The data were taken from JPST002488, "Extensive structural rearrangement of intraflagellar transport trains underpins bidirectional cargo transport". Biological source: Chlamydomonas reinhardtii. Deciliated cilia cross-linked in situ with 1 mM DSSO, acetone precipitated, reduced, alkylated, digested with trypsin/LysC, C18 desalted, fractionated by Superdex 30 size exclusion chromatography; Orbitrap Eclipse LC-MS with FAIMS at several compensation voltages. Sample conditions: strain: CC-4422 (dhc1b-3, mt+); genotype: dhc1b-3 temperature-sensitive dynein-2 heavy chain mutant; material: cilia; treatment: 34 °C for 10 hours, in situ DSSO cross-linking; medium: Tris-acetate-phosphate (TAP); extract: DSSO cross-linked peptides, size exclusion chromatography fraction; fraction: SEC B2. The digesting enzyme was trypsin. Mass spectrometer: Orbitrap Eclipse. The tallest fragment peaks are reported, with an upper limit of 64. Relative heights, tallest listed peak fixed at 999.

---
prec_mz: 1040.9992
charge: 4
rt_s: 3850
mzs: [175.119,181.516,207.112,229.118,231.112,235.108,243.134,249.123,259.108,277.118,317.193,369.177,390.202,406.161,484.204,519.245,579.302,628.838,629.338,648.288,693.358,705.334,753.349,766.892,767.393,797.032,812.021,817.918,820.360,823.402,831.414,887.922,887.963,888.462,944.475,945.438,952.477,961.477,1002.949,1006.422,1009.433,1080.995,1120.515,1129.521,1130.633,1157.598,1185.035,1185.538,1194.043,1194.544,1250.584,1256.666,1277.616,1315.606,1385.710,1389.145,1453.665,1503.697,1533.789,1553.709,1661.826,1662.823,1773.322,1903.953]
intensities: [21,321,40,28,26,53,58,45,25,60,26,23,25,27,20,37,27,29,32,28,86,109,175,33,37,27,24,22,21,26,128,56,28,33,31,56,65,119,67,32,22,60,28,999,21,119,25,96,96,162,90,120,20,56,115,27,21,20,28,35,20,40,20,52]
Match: SFVTFEHLPVVEFELEPGVDDEEAGRLLGEDAGMEAAR, 99%
Mods: none
Chemical formula: C183H278N46O63S
Precursor mass error: -0.2 ppm
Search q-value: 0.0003
Source protein: Intraflagellar transport protein 122 homolog (IFT122, H9CTG6)
Position in protein: 1037-1074
Species: Chlamydomonas reinhardtii
Measured neutral mass: 4159.968 Da
Order not fixed by the main ion series: S1-F2, V3-L8, P9-V10, G18-V19, E23-L28, G29-E30, A32-E35
Ion assignments: 1129.521 = y22^2, 753.349 = y22^3, 1194.544 = y23^2 isotope, 831.414 = b14^2, 1256.666 = b11, 1157.598 = b10, 961.477 = b8, 1385.710 = b12, 705.334 = y7, 1194.043 = y23^2, 1185.538 = y23-NH3^2, 1250.584 = y24^2, 693.358 = b12^2, 1002.949 = y19^2, 952.477 = b16^2, 277.118 = internal FE, 1080.995 = y21^2, 243.134 = internal EL, 945.438 = y18^2, 887.922 = y17^2, 235.108 = b2, 1903.953 = b16, 249.123 = internal TF, 207.112 = a2, 519.245 = internal EFEL, 767.393 = b13^2 isotope, 888.462 = b15^2 isotope, 766.892 = b13^2, 629.338 = b11^2 isotope, 1006.422 = y10, 628.838 = b11^2, 229.118 = internal VE, 1120.515 = y22-H2O^2, 887.963 = b15^2, 406.161 = internal EFE, 579.302 = b10^2, 317.193 = y3, 823.402 = y16^2, 231.112 = internal TF-H2O, 390.202 = internal FEL, 1185.035 = y23-H2O^2, 259.108 = internal FE-H2O, 369.177 = internal PGVD, 175.119 = y1, 820.360 = y8, 484.204 = internal PGVDD, 1661.826 = b14